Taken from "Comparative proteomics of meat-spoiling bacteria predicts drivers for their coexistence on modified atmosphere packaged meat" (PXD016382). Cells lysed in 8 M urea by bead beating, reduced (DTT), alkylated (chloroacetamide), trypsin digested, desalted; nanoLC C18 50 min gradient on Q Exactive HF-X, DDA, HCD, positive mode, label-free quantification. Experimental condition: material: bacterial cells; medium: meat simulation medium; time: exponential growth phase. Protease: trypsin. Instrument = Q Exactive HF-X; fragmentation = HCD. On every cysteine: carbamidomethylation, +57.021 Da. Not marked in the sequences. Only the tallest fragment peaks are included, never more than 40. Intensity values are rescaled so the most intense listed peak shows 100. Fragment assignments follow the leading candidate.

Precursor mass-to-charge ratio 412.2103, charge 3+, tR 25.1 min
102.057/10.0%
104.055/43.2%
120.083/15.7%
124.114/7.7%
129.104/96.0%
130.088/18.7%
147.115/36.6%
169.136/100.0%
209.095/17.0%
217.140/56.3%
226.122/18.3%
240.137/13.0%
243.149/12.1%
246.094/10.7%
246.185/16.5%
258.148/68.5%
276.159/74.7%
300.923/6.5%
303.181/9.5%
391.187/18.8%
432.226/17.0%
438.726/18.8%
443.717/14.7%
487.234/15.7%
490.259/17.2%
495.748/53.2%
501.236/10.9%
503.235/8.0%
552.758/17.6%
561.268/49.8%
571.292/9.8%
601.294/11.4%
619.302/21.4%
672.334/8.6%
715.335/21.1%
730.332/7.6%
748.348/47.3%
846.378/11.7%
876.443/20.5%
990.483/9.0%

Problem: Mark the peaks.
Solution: 147.115: y1 +K, 276.159: y2 +E, 391.187: y3 +D, 490.259: y4 +V, 619.302: y5 +E, 748.348: y6 +E, 876.443: y7 +K, 438.726: y7(2+), 990.483: y8 +N, 495.748: y8(2+), 561.268: y9(2+) +M, 129.104: y1-H2O, 130.088: y1-NH3, 258.148: y2-H2O, 601.294: y5-H2O, 730.332: y6-H2O, 487.234: y8-NH3(2+), 552.758: y9-NH3(2+), 217.140: a2, 243.149: internal-NK, 246.094: internal-MN, 501.236: internal-NKEE, 503.235: internal-MNKE, 102.057: imm. E, 104.055: imm. M

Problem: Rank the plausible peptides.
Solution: LMNKEEVDEK (near certain)